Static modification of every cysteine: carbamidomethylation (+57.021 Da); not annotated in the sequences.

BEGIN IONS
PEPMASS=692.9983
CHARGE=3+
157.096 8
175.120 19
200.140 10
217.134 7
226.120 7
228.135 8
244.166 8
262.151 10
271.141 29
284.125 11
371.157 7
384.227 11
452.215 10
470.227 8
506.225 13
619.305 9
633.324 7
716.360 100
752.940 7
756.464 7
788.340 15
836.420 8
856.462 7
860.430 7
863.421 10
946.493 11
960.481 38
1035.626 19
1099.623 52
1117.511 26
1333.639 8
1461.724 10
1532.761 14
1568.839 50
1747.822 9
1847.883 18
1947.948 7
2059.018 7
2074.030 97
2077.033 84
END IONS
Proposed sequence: SNKPFHYQDPFPLSEDR
Estimated confidence: 0.90
Mods: none
Formula: C94H133N25O29
Calculated mass: 2075.9701 Da
Precursor error: +1.4 ppm
Bonds covered: 7 of 16
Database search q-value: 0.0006
Protein's organism: Enterobacter cloacae
Assigned peaks: y_1 175.120, y_4 506.225, y_5 619.305, y_6 716.360, y_7 863.421, y_8 960.481, y_14 1747.822, b_9 1117.511, int(PFHYQD) 788.340

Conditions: Sampled organism(s): Enterobacter cloacae. Proteolytic enzyme: trypsin. Analysis was carried out on Q Exactive Plus. Peaks come from MaxQuant's processed lists, in which most multiply charged fragments are given as 1+.